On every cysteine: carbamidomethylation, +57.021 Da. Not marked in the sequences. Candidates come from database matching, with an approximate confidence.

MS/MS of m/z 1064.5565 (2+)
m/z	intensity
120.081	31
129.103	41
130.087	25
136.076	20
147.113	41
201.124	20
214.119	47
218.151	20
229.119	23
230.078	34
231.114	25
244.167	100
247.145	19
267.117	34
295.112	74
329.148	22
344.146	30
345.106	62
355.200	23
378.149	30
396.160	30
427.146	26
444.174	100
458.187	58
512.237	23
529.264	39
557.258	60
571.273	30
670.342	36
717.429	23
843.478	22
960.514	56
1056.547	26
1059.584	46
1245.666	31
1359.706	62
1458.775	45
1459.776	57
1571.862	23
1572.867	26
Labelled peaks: [(147.11, "y1"), (218.15, "y2"), (717.43, "y6"), (960.51, "y8"), (1059.58, "y9"), (1245.67, "y10"), (1359.71, "y11"), (1458.78, "y12"), (1571.86, "y13"), (214.12, "b2"), (329.15, "b3"), (444.17, "b4"), (557.26, "b5"), (670.34, "b6"), (129.10, "y1-H2O"), (130.09, "y1-NH3"), (201.12, "y2-NH3"), (427.15, "b4-NH3"), (529.26, "a5"), (229.12, "int DI"), (230.08, "int ND"), (344.15, "int DDI"), (345.11, "int NDD"), (458.19, "int NDDI"), (1459.78, "y12 13C"), (1572.87, "y13 13C")]
Top candidate: VNDDIIVNWVNETLREAK (confidence 0.99)
Monoisotopic mass: 2127.0960 Da | Error: +1.1 ppm | Protein match: Plastin-2 (LCP1, P13796) | Protein positions: 516-533 | Order not fixed by the main ion series: V1-N2, N11-E12, T13-E16

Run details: Sample from Homo sapiens. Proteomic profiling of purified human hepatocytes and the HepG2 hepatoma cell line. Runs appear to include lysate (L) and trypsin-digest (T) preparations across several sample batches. The sample: method: Q Exactive, LC-MS/MS. Digestion: trypsin. Tandem mass spectra were obtained by HCD.